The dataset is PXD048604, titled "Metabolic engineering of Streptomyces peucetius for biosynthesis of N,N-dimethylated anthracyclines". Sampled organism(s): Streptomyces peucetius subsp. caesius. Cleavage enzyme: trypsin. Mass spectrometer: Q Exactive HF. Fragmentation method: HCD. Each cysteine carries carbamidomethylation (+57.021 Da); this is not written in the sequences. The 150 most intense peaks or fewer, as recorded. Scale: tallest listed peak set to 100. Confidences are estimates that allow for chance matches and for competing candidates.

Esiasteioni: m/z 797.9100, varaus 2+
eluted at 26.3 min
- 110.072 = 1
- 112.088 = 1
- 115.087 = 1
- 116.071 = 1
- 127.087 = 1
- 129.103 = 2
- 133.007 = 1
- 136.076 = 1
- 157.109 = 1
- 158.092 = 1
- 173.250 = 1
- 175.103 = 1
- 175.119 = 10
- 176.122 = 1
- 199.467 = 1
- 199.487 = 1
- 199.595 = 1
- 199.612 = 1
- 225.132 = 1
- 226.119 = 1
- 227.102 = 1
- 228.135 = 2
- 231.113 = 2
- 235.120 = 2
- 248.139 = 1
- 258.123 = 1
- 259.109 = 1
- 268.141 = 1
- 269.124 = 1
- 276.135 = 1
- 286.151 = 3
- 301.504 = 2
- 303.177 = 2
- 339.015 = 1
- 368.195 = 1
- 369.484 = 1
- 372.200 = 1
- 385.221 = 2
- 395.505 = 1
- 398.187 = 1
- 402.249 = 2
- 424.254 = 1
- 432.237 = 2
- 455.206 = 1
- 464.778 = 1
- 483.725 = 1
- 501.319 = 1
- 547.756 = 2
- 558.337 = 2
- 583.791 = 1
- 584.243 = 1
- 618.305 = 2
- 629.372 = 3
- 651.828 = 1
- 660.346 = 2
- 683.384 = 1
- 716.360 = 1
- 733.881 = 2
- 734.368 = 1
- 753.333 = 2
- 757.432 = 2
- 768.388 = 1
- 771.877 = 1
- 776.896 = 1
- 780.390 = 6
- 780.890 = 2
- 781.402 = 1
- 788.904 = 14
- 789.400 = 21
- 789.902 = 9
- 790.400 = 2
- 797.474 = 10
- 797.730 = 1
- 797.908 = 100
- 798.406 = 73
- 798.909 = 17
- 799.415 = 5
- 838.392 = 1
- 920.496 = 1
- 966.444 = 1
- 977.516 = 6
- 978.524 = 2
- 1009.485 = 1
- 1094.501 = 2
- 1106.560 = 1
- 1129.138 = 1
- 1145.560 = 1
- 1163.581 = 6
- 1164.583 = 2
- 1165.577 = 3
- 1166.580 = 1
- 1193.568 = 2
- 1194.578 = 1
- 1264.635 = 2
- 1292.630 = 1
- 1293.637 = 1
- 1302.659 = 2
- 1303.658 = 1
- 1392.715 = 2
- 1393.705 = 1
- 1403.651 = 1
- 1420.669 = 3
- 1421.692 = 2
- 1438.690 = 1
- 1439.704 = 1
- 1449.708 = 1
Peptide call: QFRGEGYQAGVVQR - 99%
Precursor error: +2.7 ppm | Backbone bonds with an ion: 13 of 13 | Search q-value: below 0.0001 | Measured neutral mass: 1593.805 Da
Marked peaks:
- 112.09: imm R-NH3
- 136.08: imm Y
- 157.11: y1-H2O
- 158.09: y1-NH3
- 175.12: y1
- 176.12: y1 13C
- 228.14: VQ internal
- 248.14: a2
- 258.12: b2-H2O
- 259.11: b2-NH3
- 276.14: b2
- 286.15: y2-NH3
- 303.18: y2
- 385.22: y3-NH3
- 402.25: y3
- 432.24: b3
- 483.73: b8^2+
- 501.32: y4
- 547.76: b10^2+
- 558.34: y5
- 618.31: b5
- 629.37: y6
- 651.83: y12-NH3^2+
- 660.35: y12^2+
- 733.88: y13^2+
- 757.43: y7
- 788.90: precursor-H2O^2+
- 789.40: precursor-NH3^2+
- 789.90: precursor-NH3^2+ 13C
- 790.40: precursor-NH3^2+ 13C2
- 797.91: precursor^2+
- 798.41: precursor^2+ 13C
- 798.91: precursor^2+ 13C2
- 799.42: precursor^2+ 13C3
- 838.39: b7
- 920.50: y8
- 966.44: b8
- 977.52: y9
- 978.52: y9 13C
- 1094.50: b10
- 1106.56: y10
- 1145.56: y11-H2O
- 1163.58: y11
- 1164.58: y11 13C
- 1165.58: a11
- 1166.58: a11 13C
- 1193.57: b11
- 1194.58: b11 13C
- 1292.63: b12
- 1293.64: b12 13C
- 1302.66: y12-NH3
- 1303.66: y12-NH3 13C
- 1449.71: y13-NH3